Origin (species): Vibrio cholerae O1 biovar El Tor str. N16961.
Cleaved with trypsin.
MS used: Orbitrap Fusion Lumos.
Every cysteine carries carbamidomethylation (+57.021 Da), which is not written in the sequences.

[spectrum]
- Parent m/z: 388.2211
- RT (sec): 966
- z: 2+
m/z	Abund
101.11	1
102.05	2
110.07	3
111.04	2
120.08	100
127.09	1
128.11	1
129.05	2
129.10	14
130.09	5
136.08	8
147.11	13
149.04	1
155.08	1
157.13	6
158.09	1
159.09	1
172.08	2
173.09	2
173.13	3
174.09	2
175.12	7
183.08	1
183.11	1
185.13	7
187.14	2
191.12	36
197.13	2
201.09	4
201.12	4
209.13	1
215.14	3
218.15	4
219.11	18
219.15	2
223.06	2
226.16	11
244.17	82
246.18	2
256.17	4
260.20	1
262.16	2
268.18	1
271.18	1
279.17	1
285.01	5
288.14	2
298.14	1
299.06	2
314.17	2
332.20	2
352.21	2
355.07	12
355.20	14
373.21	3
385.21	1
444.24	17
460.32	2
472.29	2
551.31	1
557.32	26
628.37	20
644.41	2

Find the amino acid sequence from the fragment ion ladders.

With m/z 388.2211 and charge 2+, the precursor has a neutral mass of 774.428 Da.

y series, read from the C-terminus, beginning at water plus a proton (19.018):
y1 147.11: +128.09 = K
y2 244.17: +97.06 = P
y3 373.21: +129.04 = E
y4 444.24: +71.03 = A
y5 557.32: +113.08 = L/I
y6 628.37: +71.05 = A
What remains between the final y ion and the whole peptide (MH+)? 147.06 = F

b series read N-terminus first; origin at a proton (1.007):
b2 219.11: +218.10 = a mass that would fit A + F
b3 332.20: +113.09 = L/I

The peptide that matches is FAIAEPK, with a calculated mass of 774.428 Da. The ladders do not distinguish L from I.

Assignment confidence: high, 99%
Annotated peaks:
* 101.11 = K immonium
* 102.05 = E immonium
* 120.08 = F immonium
* 129.10 = y1-H2O
* 130.09 = y1-NH3
* 147.11 = y1
* 157.13 = internal-AI-CO
* 173.09 = internal-AE-CO
* 183.08 = internal-AE-H2O
* 185.13 = internal-AI
* 191.12 = a2
* 201.09 = internal-AE
* 219.11 = b2
* 226.16 = y2-H2O
* 244.17 = y2
* 256.17 = internal-AIA
* 279.17 = y5^2+
* 298.14 = internal-AEP
* 314.17 = internal-IAE
* 332.20 = b3
* 355.20 = y3-H2O
* 373.21 = y3
* 385.21 = internal-AIAE
* 444.24 = y4
* 557.32 = y5
* 628.37 = y6